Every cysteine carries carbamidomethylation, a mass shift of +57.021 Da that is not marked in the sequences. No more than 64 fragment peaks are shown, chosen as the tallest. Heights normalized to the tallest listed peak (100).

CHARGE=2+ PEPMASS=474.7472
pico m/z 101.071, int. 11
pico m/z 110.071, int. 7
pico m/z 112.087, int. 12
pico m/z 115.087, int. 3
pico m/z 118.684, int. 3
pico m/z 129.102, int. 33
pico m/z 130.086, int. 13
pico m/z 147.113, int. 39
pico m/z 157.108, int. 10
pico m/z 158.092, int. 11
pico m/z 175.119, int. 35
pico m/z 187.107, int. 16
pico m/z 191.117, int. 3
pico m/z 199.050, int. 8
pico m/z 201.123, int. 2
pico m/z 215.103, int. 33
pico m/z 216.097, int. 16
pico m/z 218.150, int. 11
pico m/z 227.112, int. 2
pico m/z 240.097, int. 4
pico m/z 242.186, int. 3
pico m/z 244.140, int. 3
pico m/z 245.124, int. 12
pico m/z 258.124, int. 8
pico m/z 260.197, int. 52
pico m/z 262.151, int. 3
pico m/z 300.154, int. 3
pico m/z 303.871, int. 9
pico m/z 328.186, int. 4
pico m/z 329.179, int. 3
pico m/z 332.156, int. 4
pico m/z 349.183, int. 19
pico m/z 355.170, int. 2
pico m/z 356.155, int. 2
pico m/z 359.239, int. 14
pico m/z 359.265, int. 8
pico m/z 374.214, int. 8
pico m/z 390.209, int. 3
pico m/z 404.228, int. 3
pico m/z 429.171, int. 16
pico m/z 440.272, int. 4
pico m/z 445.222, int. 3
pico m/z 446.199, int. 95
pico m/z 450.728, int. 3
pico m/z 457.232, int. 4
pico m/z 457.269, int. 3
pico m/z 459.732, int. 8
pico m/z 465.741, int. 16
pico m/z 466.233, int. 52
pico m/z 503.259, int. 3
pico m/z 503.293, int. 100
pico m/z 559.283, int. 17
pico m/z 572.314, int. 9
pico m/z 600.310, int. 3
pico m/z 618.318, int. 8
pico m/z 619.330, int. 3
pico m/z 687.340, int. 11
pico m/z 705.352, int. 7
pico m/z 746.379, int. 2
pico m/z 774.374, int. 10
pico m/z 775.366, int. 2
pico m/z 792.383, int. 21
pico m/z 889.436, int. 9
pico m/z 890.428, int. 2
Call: RSSN(+0.98)LQSR (99%)
Theoretical neutral mass: 947.4785 Da
Error: +1.5 ppm
Intensity explained: 57%
Backbone bonds with an ion: 7 of 7
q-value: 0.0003
Protein: LIM domain-binding protein 3 (LDB3, O75112)
Protein positions: 266-273
Taxon: Homo sapiens
Assignments:
pico m/z 101.071, int. 11 "imm(Q)"
pico m/z 110.071, int. 7 "none"
pico m/z 112.087, int. 12 "imm(R-17)"
pico m/z 115.087, int. 3 "none"
pico m/z 118.684, int. 3 "none"
pico m/z 129.102, int. 33 "none"
pico m/z 130.086, int. 13 "none"
pico m/z 147.113, int. 39 "none"
pico m/z 157.108, int. 10 "y1-18"
pico m/z 158.092, int. 11 "y1-17"
pico m/z 175.119, int. 35 "y1"
pico m/z 187.107, int. 16 "none"
pico m/z 191.117, int. 3 "none"
pico m/z 199.050, int. 8 "none"
pico m/z 201.123, int. 2 "none"
pico m/z 215.103, int. 33 "none"
pico m/z 216.097, int. 16 "int(QS)"
pico m/z 218.150, int. 11 "none"
pico m/z 227.112, int. 2 "b2-17"
pico m/z 240.097, int. 4 "none"
pico m/z 242.186, int. 3 "none"
pico m/z 244.140, int. 3 "b2"
pico m/z 245.124, int. 12 "y2-17"
pico m/z 258.124, int. 8 "none"
pico m/z 260.197, int. 52 "none"
pico m/z 262.151, int. 3 "y2"
pico m/z 300.154, int. 3 "none"
pico m/z 303.871, int. 9 "none"
pico m/z 328.186, int. 4 "none"
pico m/z 329.179, int. 3 "int(LQS)"
pico m/z 332.156, int. 4 "none"
pico m/z 349.183, int. 19 "none"
pico m/z 355.170, int. 2 "none"
pico m/z 356.155, int. 2 "none"
pico m/z 359.239, int. 14 "none"
pico m/z 359.265, int. 8 "none"
pico m/z 374.214, int. 8 "none"
pico m/z 390.209, int. 3 "y3"
pico m/z 404.228, int. 3 "none"
pico m/z 429.171, int. 16 "b4-17"
pico m/z 440.272, int. 4 "none"
pico m/z 445.222, int. 3 "none"
pico m/z 446.199, int. 95 "b4"
pico m/z 450.728, int. 3 "none"
pico m/z 457.232, int. 4 "none"
pico m/z 457.269, int. 3 "none"
pico m/z 459.732, int. 8 "none"
pico m/z 465.741, int. 16 "precursor-18(2+)"
pico m/z 466.233, int. 52 "precursor-17(2+)"
pico m/z 503.259, int. 3 "none"
pico m/z 503.293, int. 100 "y4"
pico m/z 559.283, int. 17 "b5"
pico m/z 572.314, int. 9 "none"
pico m/z 600.310, int. 3 "y5-18"
pico m/z 618.318, int. 8 "y5"
pico m/z 619.330, int. 3 "none"
pico m/z 687.340, int. 11 "b6"
pico m/z 705.352, int. 7 "y6"
pico m/z 746.379, int. 2 "a7"
pico m/z 774.374, int. 10 "b7"
pico m/z 775.366, int. 2 "none"
pico m/z 792.383, int. 21 "y7"
pico m/z 889.436, int. 9 "none"
pico m/z 890.428, int. 2 "none"

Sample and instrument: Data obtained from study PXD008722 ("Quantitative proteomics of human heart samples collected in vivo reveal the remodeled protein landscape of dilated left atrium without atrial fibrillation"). This one is from Homo sapiens. Tissue homogenized, TCA precipitated, reduced/alkylated, Lys-C/trypsin in-solution digest, C18 SepPak desalting, high-pH reversed-phase prefractionation into 12 fractions; nano-LC C18 1 h gradient, Q Exactive HF, positive ESI, data-dependent Top12 HCD. Proteins were digested with trypsin. Fragmentation | HCD.